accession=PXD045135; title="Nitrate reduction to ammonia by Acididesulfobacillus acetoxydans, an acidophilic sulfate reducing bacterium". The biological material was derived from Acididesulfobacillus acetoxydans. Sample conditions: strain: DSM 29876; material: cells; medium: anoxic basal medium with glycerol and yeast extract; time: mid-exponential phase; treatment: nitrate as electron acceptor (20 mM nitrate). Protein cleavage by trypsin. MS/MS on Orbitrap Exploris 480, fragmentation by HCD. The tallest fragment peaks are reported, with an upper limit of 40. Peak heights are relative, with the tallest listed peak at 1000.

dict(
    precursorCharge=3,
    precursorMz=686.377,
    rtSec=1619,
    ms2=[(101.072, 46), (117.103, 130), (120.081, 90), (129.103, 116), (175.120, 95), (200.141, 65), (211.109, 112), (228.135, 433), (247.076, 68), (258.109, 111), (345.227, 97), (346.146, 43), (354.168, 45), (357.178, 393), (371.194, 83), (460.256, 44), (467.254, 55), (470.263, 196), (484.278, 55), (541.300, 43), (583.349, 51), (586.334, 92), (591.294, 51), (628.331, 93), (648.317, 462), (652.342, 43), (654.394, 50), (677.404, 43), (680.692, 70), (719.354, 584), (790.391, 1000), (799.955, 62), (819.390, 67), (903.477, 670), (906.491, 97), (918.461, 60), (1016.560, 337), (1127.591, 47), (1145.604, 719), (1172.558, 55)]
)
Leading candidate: MDVINLISKDQTLPDAKR
How sure: 0.90
Competing matches: -
Calculated monoisotopic mass: 2056.0987 Da; Intensity explained: 6%; Bond coverage: 5 of 17; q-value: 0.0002; From protein: Glycoside hydrolase superfamily (DEACI_1039, A0A8S0XAT9)
Fragment ions: Q immonium 101.072; y1 175.120; b2 247.076; b3 346.146; y5 586.334; y14^2 799.955
Probable co-eluting peptide: VQELLAAGMDVAR, charge 2, m/z 686.87; its peaks: b2 228.135; y3 345.227; b3 357.178; y4 460.256; b4 470.263; b5 583.349; y5 591.294; y6 648.317; y7 719.354; y8 790.391; y9 903.477; y10 1016.560; y11 1145.604